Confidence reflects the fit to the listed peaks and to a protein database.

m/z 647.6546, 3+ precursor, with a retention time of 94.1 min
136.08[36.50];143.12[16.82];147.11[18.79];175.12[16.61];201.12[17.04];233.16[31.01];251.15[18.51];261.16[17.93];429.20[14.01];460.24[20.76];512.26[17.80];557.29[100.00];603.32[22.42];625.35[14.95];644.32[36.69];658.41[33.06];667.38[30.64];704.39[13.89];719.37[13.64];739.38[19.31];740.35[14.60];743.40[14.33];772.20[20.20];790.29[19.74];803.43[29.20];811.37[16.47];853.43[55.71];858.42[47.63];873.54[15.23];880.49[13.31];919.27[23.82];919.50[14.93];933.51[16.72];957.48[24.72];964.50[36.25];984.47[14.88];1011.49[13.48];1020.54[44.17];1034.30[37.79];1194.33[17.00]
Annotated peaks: y1 +K at 147.11 | y4 +PES at 460.24 | y5 +P at 557.29 | y6 +S at 644.32 | y7 +V at 743.40 | y8 +D at 858.42 | y9 +V at 957.48 | b2 +LH at 251.15 | b4 +FN at 512.26 | b5 +I at 625.35 | b6 +N at 739.38 | b7 +N at 853.43 | b8 +M at 984.47
Call: LHFNINNMVDVSPPESK
Conf.: 99%
Mods: none
Theoretical neutral mass: 1939.9462 Da
Mass error: -2.2 ppm
Matched intensity: 40%
Bond coverage: 12 of 16
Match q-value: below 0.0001
From protein: Uncharacterized protein (MEDL_16221, A0A8S3QWV2)
Location: 137-153
Species: Mytilus edulis
Neutral mass: 1939.942 Da
Stretches of unproven order: L1-H2, F3-N4, P14-S16

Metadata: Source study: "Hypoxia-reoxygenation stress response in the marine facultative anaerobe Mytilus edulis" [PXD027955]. The material is from Mytilus edulis. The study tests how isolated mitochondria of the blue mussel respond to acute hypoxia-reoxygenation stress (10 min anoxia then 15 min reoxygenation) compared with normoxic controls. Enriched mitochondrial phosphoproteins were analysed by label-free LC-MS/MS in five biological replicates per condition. Sample conditions: material: digestive gland mitochondria; extract: phosphoprotein enrichment; treatment: hypoxia-reoxygenation (10 min anoxia, 15 min reoxygenation). The digesting enzyme was trypsin. Instrument: Q Exactive.